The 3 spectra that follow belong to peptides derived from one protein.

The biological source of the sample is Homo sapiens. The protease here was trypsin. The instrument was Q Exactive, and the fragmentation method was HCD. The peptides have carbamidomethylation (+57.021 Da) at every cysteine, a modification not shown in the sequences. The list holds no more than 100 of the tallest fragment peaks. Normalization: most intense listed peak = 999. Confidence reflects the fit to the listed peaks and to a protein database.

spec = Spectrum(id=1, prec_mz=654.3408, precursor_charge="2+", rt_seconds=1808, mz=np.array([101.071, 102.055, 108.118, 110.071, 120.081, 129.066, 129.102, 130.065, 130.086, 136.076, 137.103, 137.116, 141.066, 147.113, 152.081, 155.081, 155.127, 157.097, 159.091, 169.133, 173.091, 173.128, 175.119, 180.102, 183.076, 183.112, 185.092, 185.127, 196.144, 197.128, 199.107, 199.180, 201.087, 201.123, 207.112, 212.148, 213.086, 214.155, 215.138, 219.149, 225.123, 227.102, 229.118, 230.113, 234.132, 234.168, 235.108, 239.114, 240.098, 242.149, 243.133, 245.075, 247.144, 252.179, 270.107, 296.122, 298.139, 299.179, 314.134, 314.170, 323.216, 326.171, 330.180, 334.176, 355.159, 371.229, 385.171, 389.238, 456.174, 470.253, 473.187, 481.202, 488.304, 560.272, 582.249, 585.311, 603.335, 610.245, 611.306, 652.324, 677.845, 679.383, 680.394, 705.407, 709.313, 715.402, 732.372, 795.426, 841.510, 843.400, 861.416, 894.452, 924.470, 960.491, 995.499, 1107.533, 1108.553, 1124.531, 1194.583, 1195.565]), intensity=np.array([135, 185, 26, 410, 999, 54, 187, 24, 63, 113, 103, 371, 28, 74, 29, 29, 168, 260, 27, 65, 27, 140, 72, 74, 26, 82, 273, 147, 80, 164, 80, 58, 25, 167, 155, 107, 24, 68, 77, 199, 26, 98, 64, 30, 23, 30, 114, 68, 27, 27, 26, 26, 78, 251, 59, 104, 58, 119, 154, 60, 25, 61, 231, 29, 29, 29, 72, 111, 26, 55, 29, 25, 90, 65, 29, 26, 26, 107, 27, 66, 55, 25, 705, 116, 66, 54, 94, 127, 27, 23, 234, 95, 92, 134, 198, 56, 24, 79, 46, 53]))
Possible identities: {"ISFVEEDVHPK(+8.01)": "99%"}
Labelled peaks:
155.127	y1
252.179	y2
389.238	y3
488.304	y4
603.335	y5
732.372	y6
861.416	y7
960.491	y8
1194.583	y10
201.123	b2
137.116	y1-H2O
234.168	y2-H2O
371.229	y3-H2O
843.400	y7-H2O
183.112	b2-H2O
330.180	b3-H2O
173.128	a2
334.176	internal SFV
473.187	internal VEED
481.202	internal EDVH
102.055	E immonium
110.071	H immonium
120.081	F immonium

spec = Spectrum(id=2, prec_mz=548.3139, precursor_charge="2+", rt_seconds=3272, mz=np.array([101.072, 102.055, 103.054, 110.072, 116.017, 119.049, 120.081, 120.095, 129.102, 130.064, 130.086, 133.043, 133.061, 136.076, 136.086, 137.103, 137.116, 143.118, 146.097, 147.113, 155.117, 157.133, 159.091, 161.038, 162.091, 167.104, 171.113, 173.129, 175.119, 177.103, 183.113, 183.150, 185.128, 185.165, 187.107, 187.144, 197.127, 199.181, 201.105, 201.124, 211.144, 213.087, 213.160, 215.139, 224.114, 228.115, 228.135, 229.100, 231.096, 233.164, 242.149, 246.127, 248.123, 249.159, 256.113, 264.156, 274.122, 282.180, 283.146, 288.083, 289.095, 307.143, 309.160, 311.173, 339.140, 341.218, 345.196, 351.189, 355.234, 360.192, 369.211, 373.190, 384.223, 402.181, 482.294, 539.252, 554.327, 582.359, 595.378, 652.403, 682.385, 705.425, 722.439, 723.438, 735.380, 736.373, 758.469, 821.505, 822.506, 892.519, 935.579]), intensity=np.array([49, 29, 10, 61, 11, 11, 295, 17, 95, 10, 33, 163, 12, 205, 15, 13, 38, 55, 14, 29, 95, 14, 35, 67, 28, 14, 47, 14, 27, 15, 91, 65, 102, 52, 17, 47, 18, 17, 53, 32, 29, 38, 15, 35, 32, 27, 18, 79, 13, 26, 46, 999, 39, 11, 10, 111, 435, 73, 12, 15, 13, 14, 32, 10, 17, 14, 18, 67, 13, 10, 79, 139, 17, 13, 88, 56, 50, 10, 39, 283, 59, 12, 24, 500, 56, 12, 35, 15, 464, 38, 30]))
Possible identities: {"CLVAGLLSPR(+10.01)": "99%"}
Labelled peaks:
185.128	y1
282.180	y2
369.211	y3
482.294	y4
595.378	y5
652.403	y6
723.438	y7
822.506	y8
274.122	b2
373.190	b3
705.425	y7-H2O
256.113	b2-H2O
133.043	a1
246.127	a2
345.196	a3
143.118	internal VA-CO
171.113	internal VA
173.129	internal LS-CO
183.113	internal LS-H2O
185.165	internal LV-CO
201.124	internal LS
213.160	internal LV
228.135	internal VAG
242.149	internal AGL
341.218	internal LVAG
355.234	internal AGLL

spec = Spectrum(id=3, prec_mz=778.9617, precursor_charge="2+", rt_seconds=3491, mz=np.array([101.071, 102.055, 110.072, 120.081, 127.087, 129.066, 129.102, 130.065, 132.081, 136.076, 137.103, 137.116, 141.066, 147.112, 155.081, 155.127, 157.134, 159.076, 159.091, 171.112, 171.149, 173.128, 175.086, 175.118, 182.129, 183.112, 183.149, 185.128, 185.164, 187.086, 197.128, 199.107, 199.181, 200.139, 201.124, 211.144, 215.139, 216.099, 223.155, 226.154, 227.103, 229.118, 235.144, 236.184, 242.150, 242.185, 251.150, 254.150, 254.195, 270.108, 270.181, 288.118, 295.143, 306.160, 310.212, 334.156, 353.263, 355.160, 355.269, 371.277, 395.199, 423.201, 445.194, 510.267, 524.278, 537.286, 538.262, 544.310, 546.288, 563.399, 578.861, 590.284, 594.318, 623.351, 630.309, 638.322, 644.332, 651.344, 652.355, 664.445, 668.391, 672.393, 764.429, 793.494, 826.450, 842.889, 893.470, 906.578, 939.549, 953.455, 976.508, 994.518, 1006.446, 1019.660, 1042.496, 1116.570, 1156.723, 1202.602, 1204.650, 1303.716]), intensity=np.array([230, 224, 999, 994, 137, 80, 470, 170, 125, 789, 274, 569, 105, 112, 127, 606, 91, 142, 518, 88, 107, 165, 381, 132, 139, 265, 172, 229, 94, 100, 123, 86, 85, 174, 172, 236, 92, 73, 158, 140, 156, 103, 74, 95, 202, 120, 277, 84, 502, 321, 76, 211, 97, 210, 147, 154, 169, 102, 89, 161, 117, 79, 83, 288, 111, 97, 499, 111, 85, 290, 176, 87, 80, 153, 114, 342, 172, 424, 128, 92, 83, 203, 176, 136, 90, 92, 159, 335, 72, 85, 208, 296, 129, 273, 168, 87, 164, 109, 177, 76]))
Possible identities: {"ASELHLLETPLVVK(+8.01)": "99%"}
Labelled peaks:
155.127	y1
254.195	y2
353.263	y3
563.399	y5
664.445	y6
793.494	y7
906.578	y8
1019.660	y9
1156.723	y10
578.861	y10++
159.076	b2
288.118	b3
538.262	b5
651.344	b6
764.429	b7
893.470	b8
994.518	b9
546.288	b10++
1204.650	b11
1303.716	b12
137.116	y1-H2O
236.184	y2-H2O
141.066	b2-H2O
270.108	b3-H2O
976.508	b9-H2O
537.286	b10-H2O++
510.267	a5
623.351	a6
310.212	internal PLV
102.055	E immonium
110.072	H immonium

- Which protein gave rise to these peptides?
  Protein ELYS (AHCTF1, Q8WYP5).